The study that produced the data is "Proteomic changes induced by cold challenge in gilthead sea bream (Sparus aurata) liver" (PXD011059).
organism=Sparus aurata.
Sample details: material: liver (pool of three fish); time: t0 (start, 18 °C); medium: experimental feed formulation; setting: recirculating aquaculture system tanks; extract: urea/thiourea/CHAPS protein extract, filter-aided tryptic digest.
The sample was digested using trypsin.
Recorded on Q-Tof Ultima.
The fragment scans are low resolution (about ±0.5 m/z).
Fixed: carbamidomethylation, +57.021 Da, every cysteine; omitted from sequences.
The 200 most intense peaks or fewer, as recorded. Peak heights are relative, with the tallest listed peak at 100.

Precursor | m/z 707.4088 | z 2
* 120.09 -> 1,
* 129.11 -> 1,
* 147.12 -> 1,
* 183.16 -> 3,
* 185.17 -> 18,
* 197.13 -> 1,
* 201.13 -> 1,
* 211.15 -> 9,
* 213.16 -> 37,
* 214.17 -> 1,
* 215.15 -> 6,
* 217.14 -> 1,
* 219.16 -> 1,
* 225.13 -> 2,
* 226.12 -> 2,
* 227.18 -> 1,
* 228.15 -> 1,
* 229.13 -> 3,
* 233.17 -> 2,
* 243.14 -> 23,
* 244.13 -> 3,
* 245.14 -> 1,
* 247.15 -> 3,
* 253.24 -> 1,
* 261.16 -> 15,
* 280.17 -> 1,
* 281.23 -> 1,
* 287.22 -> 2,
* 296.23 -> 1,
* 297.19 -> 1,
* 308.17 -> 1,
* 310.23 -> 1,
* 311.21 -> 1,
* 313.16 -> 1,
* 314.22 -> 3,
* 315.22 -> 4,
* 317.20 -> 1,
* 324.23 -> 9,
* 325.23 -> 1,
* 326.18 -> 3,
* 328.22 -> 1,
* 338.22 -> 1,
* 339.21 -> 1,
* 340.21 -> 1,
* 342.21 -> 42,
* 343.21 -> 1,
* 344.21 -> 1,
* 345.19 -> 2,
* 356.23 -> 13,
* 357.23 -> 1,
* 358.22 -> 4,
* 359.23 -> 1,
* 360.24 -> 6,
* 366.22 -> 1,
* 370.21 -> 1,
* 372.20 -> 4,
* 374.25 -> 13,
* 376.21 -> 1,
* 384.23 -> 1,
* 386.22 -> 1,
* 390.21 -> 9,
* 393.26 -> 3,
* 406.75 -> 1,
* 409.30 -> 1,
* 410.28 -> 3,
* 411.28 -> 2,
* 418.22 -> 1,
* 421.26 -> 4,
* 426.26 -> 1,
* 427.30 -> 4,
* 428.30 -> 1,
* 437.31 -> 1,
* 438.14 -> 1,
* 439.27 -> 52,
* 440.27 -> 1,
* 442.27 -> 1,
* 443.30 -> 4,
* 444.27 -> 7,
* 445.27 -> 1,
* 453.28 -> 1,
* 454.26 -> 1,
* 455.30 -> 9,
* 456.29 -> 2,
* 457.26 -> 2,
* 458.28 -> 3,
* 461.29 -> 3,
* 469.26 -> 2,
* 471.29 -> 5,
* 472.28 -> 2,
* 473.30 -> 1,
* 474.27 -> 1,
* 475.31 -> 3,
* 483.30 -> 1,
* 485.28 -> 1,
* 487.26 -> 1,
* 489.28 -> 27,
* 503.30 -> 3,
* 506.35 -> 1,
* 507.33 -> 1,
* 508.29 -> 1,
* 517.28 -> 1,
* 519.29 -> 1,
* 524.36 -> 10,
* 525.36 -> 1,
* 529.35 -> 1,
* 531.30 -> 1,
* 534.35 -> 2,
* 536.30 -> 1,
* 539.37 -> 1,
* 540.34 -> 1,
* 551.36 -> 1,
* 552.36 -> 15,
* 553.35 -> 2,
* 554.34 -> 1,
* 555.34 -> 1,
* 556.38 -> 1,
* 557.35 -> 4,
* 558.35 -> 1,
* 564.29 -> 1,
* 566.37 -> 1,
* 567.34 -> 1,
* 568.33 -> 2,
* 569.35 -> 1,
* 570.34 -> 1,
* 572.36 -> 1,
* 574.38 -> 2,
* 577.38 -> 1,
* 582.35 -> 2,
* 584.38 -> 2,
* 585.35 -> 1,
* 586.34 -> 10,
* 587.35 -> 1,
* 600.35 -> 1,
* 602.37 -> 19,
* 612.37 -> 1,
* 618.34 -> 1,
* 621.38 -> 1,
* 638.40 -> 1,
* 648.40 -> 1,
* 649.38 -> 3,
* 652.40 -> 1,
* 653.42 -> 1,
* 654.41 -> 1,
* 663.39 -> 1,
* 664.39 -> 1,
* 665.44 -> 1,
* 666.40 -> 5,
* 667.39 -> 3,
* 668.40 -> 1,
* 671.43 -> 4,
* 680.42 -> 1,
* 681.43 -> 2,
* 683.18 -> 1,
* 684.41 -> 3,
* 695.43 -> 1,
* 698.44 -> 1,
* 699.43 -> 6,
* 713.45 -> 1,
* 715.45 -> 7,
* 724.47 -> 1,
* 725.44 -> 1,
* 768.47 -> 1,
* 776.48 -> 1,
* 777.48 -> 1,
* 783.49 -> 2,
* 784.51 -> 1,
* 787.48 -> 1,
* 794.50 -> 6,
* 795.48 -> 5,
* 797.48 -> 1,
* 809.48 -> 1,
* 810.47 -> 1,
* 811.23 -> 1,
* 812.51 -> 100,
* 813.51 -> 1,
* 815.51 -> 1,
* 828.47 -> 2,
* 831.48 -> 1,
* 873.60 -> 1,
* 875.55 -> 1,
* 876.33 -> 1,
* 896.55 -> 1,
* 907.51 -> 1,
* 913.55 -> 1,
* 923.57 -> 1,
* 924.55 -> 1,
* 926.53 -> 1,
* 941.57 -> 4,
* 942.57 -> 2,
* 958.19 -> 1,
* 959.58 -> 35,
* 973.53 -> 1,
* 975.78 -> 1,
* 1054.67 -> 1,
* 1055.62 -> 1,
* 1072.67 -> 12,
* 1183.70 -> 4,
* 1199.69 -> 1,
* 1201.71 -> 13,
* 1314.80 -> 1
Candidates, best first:
* VLELFPLLDINK 0.99
Elemental formula: C68H112N14O18; Theoretical neutral mass: 1412.8279 Da; Precursor error: -17.6 ppm; Bond coverage: 8 of 11; Protein match: Dimethylglycine dehydrogenase, mitochondrial (DMGDH, A0A671VKX2); Location: 174-185; Species: Sparus aurata
Peak identities:
- 261.16: y2
- 374.25: y3
- 489.28: y4
- 715.45: y6
- 358.22: y6++
- 812.51: y7
- 959.58: y8
- 1072.67: y9
- 1201.71: y10
- 213.16: b2
- 342.21: b3
- 455.30: b4
- 699.43: b6
- 243.14: y2-H2O
- 356.23: y3-H2O
- 941.57: y8-H2O
- 1183.70: y10-H2O
- 324.23: b3-H2O
- 681.43: b6-H2O
- 185.17: a2
- 314.22: a3
- 427.30: a4
- 574.38: a5
- 671.43: a6
- 602.37: y5 or b5
- 357.23: y3-H2O 13C
- 456.29: b4 13C
- 813.51: y7 13C
- 942.57: y8-H2O 13C